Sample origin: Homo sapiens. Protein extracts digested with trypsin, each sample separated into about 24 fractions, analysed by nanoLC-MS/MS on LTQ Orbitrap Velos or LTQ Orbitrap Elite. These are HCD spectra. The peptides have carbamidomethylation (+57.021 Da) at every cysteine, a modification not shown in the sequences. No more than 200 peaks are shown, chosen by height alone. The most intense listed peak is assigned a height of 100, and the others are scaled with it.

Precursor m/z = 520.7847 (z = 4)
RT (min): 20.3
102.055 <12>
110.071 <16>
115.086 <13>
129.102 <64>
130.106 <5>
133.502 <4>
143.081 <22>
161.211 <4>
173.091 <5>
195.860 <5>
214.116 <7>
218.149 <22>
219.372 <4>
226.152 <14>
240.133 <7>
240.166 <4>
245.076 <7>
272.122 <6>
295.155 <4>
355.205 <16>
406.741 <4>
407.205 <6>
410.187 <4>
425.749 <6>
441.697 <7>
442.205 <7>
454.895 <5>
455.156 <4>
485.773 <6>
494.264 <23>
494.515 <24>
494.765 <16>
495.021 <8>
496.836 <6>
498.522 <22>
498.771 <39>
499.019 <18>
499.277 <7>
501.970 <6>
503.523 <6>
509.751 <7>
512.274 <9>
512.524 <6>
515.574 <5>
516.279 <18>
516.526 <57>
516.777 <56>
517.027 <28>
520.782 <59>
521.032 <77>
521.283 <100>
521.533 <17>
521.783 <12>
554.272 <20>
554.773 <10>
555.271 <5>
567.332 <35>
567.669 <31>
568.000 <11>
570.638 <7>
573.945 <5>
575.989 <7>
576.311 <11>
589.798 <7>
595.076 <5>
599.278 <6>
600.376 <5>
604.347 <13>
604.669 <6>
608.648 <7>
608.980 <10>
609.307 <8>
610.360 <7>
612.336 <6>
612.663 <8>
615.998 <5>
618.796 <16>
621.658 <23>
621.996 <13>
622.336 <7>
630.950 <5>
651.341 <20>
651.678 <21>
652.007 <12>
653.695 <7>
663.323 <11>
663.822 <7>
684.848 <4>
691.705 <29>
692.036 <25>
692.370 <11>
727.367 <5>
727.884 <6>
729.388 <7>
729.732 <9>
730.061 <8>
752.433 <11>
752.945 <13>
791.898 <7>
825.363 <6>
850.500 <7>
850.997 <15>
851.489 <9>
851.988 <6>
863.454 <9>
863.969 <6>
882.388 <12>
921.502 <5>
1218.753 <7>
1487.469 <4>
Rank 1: KKLQEKFAPKGPEEDHKA
Conf.: almost certain
Not ruled out: none close
Modifications: none | Chemical formula: C93H150N26O28 | Explained intensity: 51% | Bonds covered: 12 of 17 | Residues the ladder does not order: L3-Q4, P9-K10, P12-E13, E14-D15, K17-A18
Matched peaks: 521.283 [precursor⁴⁺ 13C2], 521.032 [precursor⁴⁺ 13C], 129.102 [b2²⁺], 520.782 [precursor⁴⁺], 516.526 [precursor-NH3⁴⁺], 516.777 [precursor-NH3⁴⁺ 13C], 517.027 [precursor-NH3⁴⁺ 13C2], 621.658 [b16³⁺], 218.149 [y2], 651.678 [y17³⁺ 13C], 651.341 [y17³⁺], 554.272 [y10²⁺], 516.279 [precursor-H2O⁴⁺], 521.533 [precursor⁴⁺ 13C3], 110.071 [imm H], 355.205 [y3], 621.996 [b16³⁺ 13C], 652.007 [y17³⁺ 13C2], 882.388 [y8], 102.055 [imm E], 663.323 [y12²⁺], 608.980 [y16³⁺ 13C], 554.773 [y10²⁺ 13C], 863.454 [b15²⁺], 589.798 [y11²⁺], 441.697 [y8²⁺], 610.360 [b5-NH3], 663.822 [y12²⁺ 13C], 791.898 [y14²⁺], 608.648 [y16³⁺], 599.278 [y5], 825.363 [y7], 555.271 [y10²⁺ 13C2], 727.367 [y13²⁺], 240.166 [b2-NH3]